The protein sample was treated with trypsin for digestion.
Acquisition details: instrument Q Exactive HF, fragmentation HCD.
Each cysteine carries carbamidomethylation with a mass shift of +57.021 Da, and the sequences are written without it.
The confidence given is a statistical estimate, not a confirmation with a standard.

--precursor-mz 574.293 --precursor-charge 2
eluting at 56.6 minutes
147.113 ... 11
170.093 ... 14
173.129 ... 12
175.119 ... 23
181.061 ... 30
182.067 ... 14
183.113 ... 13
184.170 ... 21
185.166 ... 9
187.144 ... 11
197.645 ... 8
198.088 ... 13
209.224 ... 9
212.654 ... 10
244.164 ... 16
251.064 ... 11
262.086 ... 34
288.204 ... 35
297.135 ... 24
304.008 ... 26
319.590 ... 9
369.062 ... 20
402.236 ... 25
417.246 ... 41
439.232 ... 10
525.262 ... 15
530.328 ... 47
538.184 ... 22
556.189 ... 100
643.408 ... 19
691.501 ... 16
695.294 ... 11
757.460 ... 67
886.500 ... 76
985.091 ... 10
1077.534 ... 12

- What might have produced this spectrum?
  1. NM[Oxidation]ENLIELR: very strong

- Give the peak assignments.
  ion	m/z
y7	886.500
y6	757.460
y4	530.328
y3	417.246
y2	288.204
b2	262.086
y1	175.119
y5	643.408
b2-CH4SO	198.088

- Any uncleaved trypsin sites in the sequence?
  Missed sites: 0.

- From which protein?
  Uncharacterized protein tulp1b (tulp1b, A0AC58JWS1), residues 516 to 524.

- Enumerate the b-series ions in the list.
  b2.